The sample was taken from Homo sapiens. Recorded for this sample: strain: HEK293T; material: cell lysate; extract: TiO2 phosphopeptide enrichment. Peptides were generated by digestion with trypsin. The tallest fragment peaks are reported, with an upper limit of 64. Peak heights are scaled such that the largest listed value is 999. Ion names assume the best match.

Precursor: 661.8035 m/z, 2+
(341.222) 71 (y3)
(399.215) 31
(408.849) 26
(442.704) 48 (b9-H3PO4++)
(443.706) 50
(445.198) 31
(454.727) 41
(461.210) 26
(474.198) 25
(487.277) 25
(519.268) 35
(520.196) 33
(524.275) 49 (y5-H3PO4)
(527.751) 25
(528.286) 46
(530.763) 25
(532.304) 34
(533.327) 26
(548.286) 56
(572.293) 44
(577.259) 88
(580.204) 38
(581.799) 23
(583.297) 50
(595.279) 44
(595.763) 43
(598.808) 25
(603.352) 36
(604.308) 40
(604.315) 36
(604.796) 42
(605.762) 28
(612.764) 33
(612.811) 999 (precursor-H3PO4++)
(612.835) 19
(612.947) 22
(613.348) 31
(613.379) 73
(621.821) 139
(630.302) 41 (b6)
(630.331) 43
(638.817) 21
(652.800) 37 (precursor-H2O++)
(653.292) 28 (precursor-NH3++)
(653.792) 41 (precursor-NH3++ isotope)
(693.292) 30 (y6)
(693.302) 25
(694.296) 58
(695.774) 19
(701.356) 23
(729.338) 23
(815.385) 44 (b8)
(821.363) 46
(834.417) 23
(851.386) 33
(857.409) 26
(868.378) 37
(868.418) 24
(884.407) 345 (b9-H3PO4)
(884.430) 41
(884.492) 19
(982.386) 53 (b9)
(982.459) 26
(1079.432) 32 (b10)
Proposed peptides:
1. RVGMADANS(ph)PPK | possible
Precursor neutral mass: 1321.592 Da